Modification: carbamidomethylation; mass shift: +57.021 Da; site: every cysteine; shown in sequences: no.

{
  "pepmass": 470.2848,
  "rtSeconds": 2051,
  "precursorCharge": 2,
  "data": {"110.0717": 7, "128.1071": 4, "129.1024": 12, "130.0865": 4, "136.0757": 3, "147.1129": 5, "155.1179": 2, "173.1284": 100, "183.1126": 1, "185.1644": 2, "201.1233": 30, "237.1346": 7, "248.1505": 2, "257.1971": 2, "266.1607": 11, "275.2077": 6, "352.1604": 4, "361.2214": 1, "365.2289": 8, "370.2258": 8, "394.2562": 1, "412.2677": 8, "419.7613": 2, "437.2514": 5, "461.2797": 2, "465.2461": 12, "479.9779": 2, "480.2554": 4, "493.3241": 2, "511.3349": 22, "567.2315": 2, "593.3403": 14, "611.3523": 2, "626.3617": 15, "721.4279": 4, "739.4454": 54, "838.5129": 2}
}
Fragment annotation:
mz,ion
147.1129,y1
275.2077,y2
412.2677,y3
511.3349,y4
626.3617,y5
739.4454,y6
370.2258,y6^2+
838.5129,y7
419.7613,y7^2+
201.1233,b2
129.1024,y1-H2O
130.0865,y1-NH3
257.1971,y2-H2O
394.2562,y3-H2O
493.3241,y4-H2O
361.2214,y6-H2O^2+
183.1126,b2-H2O
173.1284,a2
461.2797,precursor-H2O^2+
237.1346,int(VH)
266.1607,int(HK)
352.1604,int(DVH)
365.2289,int(VHK)
465.2461,int(LDVH)
480.2554,int(DVHK)
110.0717,immonium H
Best hit: TVLDVHKK
Match confidence: 0.99
Formula: C42H74N12O12 | Monoisotopic mass: 938.5549 Da | Mass error: +0.1 ppm | Precursor neutral mass: 938.555 Da | Residues whose order the peaks leave open: none

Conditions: Sample species: Homo sapiens. Fragmentation = HCD.